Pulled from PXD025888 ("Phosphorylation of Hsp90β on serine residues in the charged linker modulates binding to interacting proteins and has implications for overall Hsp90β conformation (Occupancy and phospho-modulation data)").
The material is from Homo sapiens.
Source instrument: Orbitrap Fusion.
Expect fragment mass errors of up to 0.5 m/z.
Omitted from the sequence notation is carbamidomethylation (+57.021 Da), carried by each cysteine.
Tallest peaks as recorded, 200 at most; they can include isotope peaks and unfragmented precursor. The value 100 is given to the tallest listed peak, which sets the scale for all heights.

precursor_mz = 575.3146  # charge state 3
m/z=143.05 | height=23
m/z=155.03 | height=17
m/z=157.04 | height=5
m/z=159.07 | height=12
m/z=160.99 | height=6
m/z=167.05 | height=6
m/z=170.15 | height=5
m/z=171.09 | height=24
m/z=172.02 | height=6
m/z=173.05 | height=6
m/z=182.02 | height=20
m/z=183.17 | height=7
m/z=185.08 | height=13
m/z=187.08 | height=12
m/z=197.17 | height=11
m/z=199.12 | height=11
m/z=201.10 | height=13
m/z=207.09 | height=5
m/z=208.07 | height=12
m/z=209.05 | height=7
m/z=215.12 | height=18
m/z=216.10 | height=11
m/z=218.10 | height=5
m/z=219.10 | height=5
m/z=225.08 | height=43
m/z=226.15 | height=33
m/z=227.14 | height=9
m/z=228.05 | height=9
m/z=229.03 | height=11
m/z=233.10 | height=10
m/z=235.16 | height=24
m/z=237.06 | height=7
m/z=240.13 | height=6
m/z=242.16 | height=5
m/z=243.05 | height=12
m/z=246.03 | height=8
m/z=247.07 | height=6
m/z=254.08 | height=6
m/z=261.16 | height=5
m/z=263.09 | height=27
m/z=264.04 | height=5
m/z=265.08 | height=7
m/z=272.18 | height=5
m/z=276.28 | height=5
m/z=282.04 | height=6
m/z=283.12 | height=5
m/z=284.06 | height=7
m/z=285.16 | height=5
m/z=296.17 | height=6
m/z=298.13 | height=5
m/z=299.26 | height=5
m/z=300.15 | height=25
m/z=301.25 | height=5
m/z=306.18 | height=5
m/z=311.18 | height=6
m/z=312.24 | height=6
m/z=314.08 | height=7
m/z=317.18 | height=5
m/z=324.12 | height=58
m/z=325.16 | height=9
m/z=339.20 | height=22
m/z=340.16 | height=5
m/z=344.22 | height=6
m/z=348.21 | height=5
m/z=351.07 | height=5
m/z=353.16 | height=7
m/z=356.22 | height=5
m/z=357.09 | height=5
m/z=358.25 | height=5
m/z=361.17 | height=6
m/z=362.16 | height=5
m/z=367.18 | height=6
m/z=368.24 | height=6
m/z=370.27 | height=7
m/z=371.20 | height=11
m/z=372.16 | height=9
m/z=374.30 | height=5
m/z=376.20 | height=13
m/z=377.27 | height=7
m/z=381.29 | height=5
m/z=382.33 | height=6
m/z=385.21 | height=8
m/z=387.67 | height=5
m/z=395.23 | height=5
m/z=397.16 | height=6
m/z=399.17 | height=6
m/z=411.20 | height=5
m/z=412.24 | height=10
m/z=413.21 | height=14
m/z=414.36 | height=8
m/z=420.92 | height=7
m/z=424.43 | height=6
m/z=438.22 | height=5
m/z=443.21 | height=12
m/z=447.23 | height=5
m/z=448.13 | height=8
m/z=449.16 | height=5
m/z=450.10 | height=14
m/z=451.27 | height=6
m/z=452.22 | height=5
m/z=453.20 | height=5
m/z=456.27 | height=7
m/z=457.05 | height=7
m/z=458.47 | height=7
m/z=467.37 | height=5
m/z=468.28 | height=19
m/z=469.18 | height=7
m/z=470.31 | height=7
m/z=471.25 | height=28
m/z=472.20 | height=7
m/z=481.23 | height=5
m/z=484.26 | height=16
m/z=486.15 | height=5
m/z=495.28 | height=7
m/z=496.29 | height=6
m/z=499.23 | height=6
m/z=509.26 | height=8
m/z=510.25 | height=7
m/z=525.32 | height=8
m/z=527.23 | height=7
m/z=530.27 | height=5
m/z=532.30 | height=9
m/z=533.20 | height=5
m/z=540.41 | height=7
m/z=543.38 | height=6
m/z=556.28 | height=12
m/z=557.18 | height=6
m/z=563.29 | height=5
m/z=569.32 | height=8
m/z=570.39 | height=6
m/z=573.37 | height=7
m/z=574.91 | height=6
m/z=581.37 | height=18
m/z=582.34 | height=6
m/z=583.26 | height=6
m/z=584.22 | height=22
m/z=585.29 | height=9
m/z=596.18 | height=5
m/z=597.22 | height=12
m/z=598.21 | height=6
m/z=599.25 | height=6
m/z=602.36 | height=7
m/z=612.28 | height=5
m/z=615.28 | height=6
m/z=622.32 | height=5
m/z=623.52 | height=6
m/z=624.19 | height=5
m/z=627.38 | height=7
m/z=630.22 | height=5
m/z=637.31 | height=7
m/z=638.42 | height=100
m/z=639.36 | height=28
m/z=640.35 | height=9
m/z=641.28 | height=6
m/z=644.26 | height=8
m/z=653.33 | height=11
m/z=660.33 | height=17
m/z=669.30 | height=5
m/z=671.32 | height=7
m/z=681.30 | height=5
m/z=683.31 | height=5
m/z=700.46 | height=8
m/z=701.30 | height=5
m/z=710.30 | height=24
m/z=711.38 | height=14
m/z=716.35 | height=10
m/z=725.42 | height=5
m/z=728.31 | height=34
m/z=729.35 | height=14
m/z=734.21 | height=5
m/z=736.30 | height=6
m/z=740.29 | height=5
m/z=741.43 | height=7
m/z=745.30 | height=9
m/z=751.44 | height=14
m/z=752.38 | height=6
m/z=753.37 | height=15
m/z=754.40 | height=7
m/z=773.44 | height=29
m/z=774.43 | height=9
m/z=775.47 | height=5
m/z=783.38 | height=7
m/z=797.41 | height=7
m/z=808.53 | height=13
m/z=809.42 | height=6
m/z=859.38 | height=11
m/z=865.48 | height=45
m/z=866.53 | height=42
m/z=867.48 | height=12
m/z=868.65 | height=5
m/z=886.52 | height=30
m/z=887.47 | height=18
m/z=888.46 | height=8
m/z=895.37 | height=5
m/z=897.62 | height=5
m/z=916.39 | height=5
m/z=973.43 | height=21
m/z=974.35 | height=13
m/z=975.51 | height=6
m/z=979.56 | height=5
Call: SHVFLSGMGGLGLEIAK(+8.01) - 99%
Precursor error: +0.1 ppm
Explained intensity: 33%
Protein: Ubiquitin-like modifier-activating enzyme 6 (UBA6, A0AVT1)
Taxon: Homo sapiens
Stretches of unproven order: S1-H2
Ions assigned:
155.03  y1
226.15  y2
339.20  y3
468.28  y4
581.37  y5
638.42  y6
751.44  y7
808.53  y8
865.48  y9
225.08  b2
324.12  b3
471.25  b4
584.22  b5
671.32  b6
728.31  b7
859.38  b8
916.39  b9
973.43  b10
653.33  b6-H2O
710.30  b7-H2O
443.21  a4
556.28  a5
469.18  y4 isotope
472.20  b4 isotope
582.34  y5 isotope
585.29  b5 isotope
639.36  y6 isotope
711.38  b7-H2O isotope
729.35  b7 isotope
752.38  y7 isotope
809.42  y8 isotope
974.35  b10 isotope